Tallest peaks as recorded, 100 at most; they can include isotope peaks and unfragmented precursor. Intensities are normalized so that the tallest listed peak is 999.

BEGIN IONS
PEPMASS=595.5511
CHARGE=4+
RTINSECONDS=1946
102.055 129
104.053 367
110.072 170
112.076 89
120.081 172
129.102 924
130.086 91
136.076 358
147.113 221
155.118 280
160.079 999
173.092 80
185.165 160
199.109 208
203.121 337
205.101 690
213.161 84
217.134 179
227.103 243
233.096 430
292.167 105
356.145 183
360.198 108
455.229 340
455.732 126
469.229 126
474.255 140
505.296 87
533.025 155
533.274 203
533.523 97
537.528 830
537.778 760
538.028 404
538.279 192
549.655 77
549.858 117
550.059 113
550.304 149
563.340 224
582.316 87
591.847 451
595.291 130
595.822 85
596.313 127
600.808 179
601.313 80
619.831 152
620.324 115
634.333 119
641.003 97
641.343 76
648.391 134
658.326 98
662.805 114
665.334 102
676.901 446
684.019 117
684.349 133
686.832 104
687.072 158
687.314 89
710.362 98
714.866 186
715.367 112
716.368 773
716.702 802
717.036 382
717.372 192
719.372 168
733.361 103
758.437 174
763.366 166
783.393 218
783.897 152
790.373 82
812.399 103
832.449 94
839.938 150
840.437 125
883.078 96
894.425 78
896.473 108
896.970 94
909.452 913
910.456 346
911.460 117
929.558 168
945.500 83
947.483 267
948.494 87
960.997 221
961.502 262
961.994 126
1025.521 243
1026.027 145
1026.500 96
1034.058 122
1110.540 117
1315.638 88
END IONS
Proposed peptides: {"MTPEEILHIDYKPFDMSGKK": "99%"}
Share of listed intensity explained: 62%; Protein match: inorganic diphosphatase (ppaC, Q6M0Q0); Location: 193-212; Residues the ladder does not order: M1-T2, Y11-K12, M16-K19
Fragment annotation: 102.055 is imm(E), 104.053 is imm(M), 110.072 is imm(H), 120.081 is imm(F), 129.102 is y1-18, 130.086 is y1-17, 136.076 is imm(Y), 147.113 is y1, 205.101 is a2, 233.096 is b2, 356.145 is int PEE, 455.229 is y8(2+), 455.732 is y8(2+)+i, 469.229 is int PEEI, 533.274 is y5-17, 537.528 is y18(4+), 537.778 is y18(4+)+i, 538.028 is y18(4+)+2i, 538.279 is y18(4+)+3i, 550.304 is y5, 582.316 is int PEEIL, 600.808 is y10(2+), 601.313 is y10(2+)+i, 641.003 is y16(3+), 641.343 is y16(3+)+i, 658.326 is y11(2+), 665.334 is y6, 684.019 is y17(3+), 684.349 is y17(3+)+i, 714.866 is y12(2+), 715.367 is y12(2+)+i, 716.368 is y18(3+), 716.702 is y18(3+)+i, 717.036 is y18(3+)+2i, 719.372 is int PEEILH, 783.393 is y13(2+), 783.897 is y13(2+)+i, 812.399 is y7, 839.938 is y14(2+), 840.437 is y14(2+)+i, 896.473 is y15(2+), 896.970 is y15(2+)+i, 909.452 is y8, 910.456 is y8+i, 911.460 is y8+2i, 960.997 is y16(2+), 961.502 is y16(2+)+i, 1025.521 is y17(2+), 1026.027 is y17(2+)+i, 1315.638 is y11
Probable co-eluting peptide: VMPFGGKGEDVDYDKALEEMEEMKAR, 5+, precursor 595.68. Ions: 505.296 is y4, 634.333 is y5, 717.372 is b7, 894.425 is y7

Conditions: The study covers Nitratidesulfovibrio vulgaris str. Hildenborough and Methanococcus maripaludis S2. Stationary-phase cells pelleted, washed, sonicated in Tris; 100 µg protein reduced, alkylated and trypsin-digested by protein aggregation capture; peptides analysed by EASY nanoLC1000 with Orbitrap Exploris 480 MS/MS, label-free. Sample conditions: treatment: monoculture; material: whole cells; medium: CCMA medium, anaerobic, 37 °C; time: stationary phase. The digestion used trypsin. Instrument: Orbitrap Exploris 480; fragmentation: HCD.